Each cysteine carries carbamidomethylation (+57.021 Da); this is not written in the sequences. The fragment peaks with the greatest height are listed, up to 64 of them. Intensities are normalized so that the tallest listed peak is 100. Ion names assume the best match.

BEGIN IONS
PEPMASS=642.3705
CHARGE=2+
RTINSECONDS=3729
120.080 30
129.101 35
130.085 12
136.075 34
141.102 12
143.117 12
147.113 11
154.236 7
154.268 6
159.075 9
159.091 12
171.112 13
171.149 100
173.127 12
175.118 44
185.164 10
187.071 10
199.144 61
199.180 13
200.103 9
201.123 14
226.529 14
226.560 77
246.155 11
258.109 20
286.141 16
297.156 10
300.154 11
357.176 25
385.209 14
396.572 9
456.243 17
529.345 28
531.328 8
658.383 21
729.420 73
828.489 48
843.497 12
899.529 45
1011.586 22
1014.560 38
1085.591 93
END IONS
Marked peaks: internal VA-CO = 143.12, internal AD-CO = 159.08, internal VA = 171.11, a2+ = 171.15, y1+ = 175.12, internal AD = 187.07, b2+ = 199.14, y2+ = 246.16, internal ADA = 258.11, internal VAD = 286.14, internal VAE = 300.15, internal VADA = 357.18, b4+ = 385.21, b5+ = 456.24, y5+ = 529.35, y6+ = 658.38, y7+ = 729.42, y8+ = 828.49, y9+ = 899.53, y10+ = 1014.56, y11+ = 1085.59
Proposed peptide: VVADAVAEGLIAR 0.99
Modified residues: none
Formula: C56H98N16O18
Calculated monoisotopic mass: 1282.7245 Da
Precursor error: +1.5 ppm
Explained intensity: 66%
Bond coverage: 9 of 12
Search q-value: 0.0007

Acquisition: Experimental condition: material: tomb wall material. Enzymatic digestion was performed using trypsin. Mass spectrometer: Orbitrap Exploris 480. Fragmentation method: HCD.